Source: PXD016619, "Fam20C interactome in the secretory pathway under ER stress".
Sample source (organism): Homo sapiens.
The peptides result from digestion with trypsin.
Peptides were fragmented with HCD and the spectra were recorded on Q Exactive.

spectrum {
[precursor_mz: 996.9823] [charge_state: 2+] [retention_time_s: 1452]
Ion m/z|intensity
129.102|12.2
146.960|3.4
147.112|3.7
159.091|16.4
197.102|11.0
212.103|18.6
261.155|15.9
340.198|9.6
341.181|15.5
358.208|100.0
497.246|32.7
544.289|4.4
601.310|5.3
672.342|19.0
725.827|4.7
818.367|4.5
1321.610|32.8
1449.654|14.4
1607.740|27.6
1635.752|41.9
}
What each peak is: 129.10 -> y1-H2O, 147.11 -> y1, 159.09 -> imm. W, 197.10 -> b2-NH3, 212.10 -> int(PN), 261.16 -> y2, 340.20 -> y3-H2O, 341.18 -> y3-NH3, 358.21 -> y3, 497.25 -> b5, 544.29 -> y4, 601.31 -> y5, 672.34 -> y6, 818.37 -> b18^2, 1321.61 -> b15, 1449.65 -> b17, 1607.74 -> y17-H2O, 1635.75 -> b18
Top hit: GRPGEPPAASSAAGDAGWPNK
Estimated confidence: 90%
Mods: none
Chemical formula: C85H129N27O29
Theoretical neutral mass: 1991.9450 Da
Order taken from the database: G1-E5, P6-D15